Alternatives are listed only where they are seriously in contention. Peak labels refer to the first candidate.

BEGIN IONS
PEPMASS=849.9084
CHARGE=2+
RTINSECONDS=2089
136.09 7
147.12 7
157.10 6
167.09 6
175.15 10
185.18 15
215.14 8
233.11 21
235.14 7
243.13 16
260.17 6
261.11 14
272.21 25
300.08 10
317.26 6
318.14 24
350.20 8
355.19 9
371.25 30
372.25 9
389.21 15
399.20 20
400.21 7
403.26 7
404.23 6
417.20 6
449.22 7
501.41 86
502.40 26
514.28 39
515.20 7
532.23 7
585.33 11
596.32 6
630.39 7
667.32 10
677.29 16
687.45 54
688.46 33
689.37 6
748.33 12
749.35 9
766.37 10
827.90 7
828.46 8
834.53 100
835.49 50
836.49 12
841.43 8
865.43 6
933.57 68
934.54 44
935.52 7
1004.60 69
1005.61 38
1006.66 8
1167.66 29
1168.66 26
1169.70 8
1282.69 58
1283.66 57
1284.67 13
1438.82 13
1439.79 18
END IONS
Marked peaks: 147.12: y1 | 260.17: y2 | 317.26: y3 | 501.41: y5 | 630.39: y6 | 687.45: y7 | 834.53: y8 | 933.57: y9 | 1004.60: y10 | 1167.66: y11 | 1282.69: y12 | 1438.82: y14 | 261.11: b2 | 318.14: b3 | 417.20: b4 | 532.23: b5 | 766.37: b7 | 865.43: b8 | 1439.79: b14 | 243.13: b2-H2O | 300.08: b3-H2O | 399.20: b4-H2O | 514.28: b5-H2O | 677.29: b6-H2O | 748.33: b7-H2O | 233.11: a2 | 389.21: a4 | 667.32: a6 | 136.09: immonium Y | 502.40: y5 isotope | 835.49: y8 isotope | 934.54: y9 isotope | 1005.61: y10 isotope | 1168.66: y11 isotope | 1283.66: y12 isotope
First choice: EMGVDYAVFGEPSGIK 99%
Chemical formula: C76H115N17O25S
Share of listed intensity explained: 77%
Bonds covered: 13 of 15
Protein match: Putative [LysW]-lysine/[LysW]-ornithine hydrolase (lysK, A9A1L3)
Neutral mass: 1697.802 Da
Residues the ladder does not order: E1-M2, P12-S13

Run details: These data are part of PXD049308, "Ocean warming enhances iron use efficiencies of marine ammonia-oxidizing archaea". Sample organism: Nitrosopumilus maritimus SCM1. Sample details: strain: SCM1; material: whole cells; medium: trace metal clean medium with 1 mM ammonia. The protease used was trypsin. Instrument of acquisition: Orbitrap Fusion. Fragment tolerance: 0.5 m/z.